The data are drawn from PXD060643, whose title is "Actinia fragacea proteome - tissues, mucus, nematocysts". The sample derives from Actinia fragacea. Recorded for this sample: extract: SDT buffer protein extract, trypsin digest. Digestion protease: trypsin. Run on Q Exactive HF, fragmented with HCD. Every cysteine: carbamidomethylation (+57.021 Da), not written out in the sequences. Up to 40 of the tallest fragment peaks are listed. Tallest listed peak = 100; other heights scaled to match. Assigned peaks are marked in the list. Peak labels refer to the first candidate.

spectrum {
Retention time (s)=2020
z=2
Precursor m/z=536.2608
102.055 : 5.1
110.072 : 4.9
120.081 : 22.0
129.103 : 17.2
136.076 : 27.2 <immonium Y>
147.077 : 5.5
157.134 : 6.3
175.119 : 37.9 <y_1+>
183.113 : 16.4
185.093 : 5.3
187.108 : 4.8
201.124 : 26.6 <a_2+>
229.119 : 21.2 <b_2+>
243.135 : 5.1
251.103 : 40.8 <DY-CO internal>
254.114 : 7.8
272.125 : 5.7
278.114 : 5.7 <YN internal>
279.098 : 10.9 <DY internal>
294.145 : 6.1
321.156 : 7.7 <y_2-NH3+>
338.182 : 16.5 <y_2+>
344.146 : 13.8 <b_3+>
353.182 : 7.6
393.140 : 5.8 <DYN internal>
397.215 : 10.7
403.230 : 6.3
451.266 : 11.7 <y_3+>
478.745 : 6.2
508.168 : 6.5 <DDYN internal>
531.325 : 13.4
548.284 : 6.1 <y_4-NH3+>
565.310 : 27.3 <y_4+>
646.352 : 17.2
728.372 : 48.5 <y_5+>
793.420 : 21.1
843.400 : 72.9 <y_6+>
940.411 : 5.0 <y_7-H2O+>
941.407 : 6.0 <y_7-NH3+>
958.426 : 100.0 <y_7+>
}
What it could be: {"IDDYNIYR": "very high, 99%"}
Elemental formula: C48H70N12O16 | Monoisotopic mass: 1070.5033 Da | Precursor mass error: +3.5 ppm | Matched intensity: 72% | Source protein: EGF and laminin G domain-containing protein-like (LOC116295432, A0A6P8HRT5) | Protein positions: 832-839 | Measured neutral mass: 1070.507 Da | Residues whose order the peaks leave open: none